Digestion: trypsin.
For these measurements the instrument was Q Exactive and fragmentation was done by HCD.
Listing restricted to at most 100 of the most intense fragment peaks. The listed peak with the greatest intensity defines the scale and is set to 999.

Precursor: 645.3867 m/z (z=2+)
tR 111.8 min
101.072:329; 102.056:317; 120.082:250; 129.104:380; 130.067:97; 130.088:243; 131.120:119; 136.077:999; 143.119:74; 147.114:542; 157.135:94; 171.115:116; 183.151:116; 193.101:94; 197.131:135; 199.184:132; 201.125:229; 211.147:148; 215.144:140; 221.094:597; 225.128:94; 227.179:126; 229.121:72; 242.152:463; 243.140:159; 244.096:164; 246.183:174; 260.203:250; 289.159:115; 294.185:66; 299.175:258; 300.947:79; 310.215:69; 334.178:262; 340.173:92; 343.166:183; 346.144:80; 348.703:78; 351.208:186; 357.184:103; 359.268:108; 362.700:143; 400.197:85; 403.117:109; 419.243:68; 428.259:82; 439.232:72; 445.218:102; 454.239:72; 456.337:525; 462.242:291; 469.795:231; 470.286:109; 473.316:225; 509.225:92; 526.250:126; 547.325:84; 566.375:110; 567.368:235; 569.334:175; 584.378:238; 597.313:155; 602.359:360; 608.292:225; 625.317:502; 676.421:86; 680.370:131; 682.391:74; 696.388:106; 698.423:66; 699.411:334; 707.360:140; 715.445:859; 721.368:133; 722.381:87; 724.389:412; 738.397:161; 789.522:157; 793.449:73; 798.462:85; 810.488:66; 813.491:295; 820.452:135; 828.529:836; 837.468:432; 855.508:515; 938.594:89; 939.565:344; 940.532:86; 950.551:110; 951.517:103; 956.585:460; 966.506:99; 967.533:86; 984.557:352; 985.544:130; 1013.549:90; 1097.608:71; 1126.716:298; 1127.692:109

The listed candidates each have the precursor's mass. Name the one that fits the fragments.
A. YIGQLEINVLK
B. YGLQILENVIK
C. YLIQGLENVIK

B, that is, YGLQILENVIK. The number of matched b and y ions is 8 for A, 10 for B and 5 for C.

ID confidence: 99%
Peak labels: {"147.114": "y1+", "260.203": "y2+", "359.268": "y3+", "473.316": "y4+", "602.359": "y5+", "715.445": "y6+", "828.529": "y7+", "956.585": "y8+", "1126.716": "y10+", "221.094": "b2+", "334.178": "b3+", "462.242": "b4+", "129.104": "y1-H2O+", "130.088": "y1-NH3+", "698.423": "y6-NH3+", "938.594": "y8-H2O+", "939.565": "y8-NH3+", "469.795": "y8-H2O++", "470.286": "y8-NH3++", "445.218": "b4-NH3+", "1013.549": "b9-NH3+", "193.101": "a2+", "299.175": "int GLQ", "343.166": "int ENV", "357.184": "int LEN", "101.072": "imm. Q", "102.056": "imm. E", "136.077": "imm. Y"}